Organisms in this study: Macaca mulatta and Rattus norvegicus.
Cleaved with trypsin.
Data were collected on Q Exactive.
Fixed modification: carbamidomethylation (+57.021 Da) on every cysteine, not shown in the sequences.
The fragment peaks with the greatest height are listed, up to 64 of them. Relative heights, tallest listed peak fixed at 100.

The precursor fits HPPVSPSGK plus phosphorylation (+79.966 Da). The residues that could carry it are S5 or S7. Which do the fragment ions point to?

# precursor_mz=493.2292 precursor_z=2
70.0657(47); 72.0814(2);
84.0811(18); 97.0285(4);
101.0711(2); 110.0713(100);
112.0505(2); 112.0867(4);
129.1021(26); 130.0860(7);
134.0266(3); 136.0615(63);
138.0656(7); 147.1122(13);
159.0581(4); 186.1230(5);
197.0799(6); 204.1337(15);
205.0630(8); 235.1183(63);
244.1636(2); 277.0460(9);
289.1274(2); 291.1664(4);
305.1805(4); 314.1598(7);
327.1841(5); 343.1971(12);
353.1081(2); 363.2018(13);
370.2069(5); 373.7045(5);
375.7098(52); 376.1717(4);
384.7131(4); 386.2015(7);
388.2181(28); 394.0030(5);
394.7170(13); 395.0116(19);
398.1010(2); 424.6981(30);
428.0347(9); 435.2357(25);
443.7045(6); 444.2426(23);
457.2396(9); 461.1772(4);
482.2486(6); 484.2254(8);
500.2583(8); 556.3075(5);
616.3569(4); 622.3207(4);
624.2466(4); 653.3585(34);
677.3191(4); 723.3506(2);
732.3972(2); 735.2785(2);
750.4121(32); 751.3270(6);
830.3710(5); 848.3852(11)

The modification is placed on S5, which gives HPPVS(+79.97)PSGK. The ion evidence from y3 at 291.1664 and y4 at 388.2181 matches a modified S5 and not a modification on S7.

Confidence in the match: 99%
Marked peaks: 70.0657 imm. P, 72.0814 imm. V, 84.0811 imm. K-NH3, 110.0713 imm. H, 129.1021 y1-H2O, 130.0860 y1-NH3, 147.1122 y1, 186.1230 y2-H2O, 204.1337 y2, 235.1183 b2, 291.1664 y3, 314.1598 b3-H2O, 327.1841 y7-H3PO4 2+, 370.2069 y4-H2O, 375.7098 y8-H3PO4 2+, 376.1717 y7 2+, 388.2181 y4, 424.6981 y8 2+, 444.2426 precursor-H3PO4 2+, 457.2396 y5-H3PO4, 461.1772 internal-PPVS(+79.97), 484.2254 precursor-H2O 2+, 500.2583 b5-H3PO4, 556.3075 y6-H3PO4, 653.3585 y7-H3PO4, 750.4121 y8-H3PO4, 830.3710 y8-H2O, 848.3852 y8